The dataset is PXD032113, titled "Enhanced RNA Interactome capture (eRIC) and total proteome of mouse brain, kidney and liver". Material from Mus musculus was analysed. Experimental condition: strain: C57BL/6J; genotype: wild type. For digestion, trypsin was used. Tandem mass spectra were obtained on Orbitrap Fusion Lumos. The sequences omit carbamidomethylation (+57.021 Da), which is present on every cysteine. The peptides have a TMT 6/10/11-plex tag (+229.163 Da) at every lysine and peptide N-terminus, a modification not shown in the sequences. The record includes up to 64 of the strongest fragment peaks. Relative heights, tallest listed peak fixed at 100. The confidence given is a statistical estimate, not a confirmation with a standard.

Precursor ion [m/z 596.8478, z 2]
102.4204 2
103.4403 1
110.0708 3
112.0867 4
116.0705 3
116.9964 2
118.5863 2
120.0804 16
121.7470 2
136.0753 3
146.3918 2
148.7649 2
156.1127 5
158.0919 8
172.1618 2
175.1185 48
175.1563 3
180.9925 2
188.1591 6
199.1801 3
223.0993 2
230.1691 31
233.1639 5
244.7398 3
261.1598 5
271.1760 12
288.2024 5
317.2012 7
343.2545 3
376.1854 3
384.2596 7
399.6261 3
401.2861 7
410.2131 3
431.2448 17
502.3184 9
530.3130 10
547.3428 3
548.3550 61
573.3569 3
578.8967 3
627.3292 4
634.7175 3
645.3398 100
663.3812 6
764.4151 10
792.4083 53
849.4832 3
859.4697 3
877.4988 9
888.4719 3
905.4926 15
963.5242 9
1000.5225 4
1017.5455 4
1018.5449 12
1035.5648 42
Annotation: 175.1185: y1 +R; 288.2024: y2 +L; 401.2861: y3 +L; 548.3550: y4 +F; 663.3812: y5 +D; 317.2012: b1 +S; 431.2448: b2 +N; 530.3130: b3 +V; 645.3398: b4 +D; 792.4083: b5 +F; 905.4926: b6 +L; 158.0919: y1-NH3; 271.1760: y2-NH3; 384.2596: y3-NH3; 859.4697: y7-NH3; 627.3292: b4-H2O; 888.4719: b6-NH3; 502.3184: a3; 764.4151: a5; 877.4988: a6; 233.1639: internal FL-CO; 261.1598: internal FL; 376.1854: internal DFL; 112.0867: immonium R-NH3; 120.0804: immonium F; 230.1691: intact tag
Hits:
- SNVDFLLR, probability 99%
Modifications: only the fixed ones
Molecular formula: C51[13C]4H90N13[15N]O15
Monoisotopic mass: 1191.6815 Da
Error: -0.3 ppm
Explained intensity: 76%
Backbone bonds with an ion: 7 of 7